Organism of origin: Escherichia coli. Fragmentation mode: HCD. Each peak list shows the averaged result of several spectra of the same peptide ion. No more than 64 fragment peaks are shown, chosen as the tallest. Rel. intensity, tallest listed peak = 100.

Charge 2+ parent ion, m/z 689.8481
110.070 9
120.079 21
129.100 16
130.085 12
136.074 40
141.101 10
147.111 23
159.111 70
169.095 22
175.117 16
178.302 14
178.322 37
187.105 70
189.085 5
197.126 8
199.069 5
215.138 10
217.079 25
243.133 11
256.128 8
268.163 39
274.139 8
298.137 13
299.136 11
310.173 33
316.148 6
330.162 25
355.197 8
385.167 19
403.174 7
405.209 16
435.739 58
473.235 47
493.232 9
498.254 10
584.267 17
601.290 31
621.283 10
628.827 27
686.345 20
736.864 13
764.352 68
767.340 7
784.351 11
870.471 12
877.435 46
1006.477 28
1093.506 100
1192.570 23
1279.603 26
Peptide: VSVSEIYQYYK, probability 99%
Modifications: none; Chemical formula: C65H95N13O20; Calculated monoisotopic mass: 1377.6816 Da; Species: Escherichia coli
What each peak is:
129.100	y1-H2O
130.085	y1-NH3
136.074	immonium Y
147.111	y1
159.111	a2
169.095	b2-H2O
187.105	b2
189.085	int SE-CO
199.069	int SE-H2O
215.138	int EI-CO
217.079	int SE
243.133	int EI
256.128	int SVS-H2O
268.163	b3-H2O
274.139	int SVS
298.137	int VSE-H2O
310.173	y2
316.148	int VSE
330.162	int SEI
355.197	b4-H2O
403.174	int SVSE
405.209	int IYQ
473.235	y3
584.267	y4-NH3
601.290	y4
764.352	y5
877.435	y6
1006.477	y7
1093.506	y8
1192.570	y9
1279.603	y10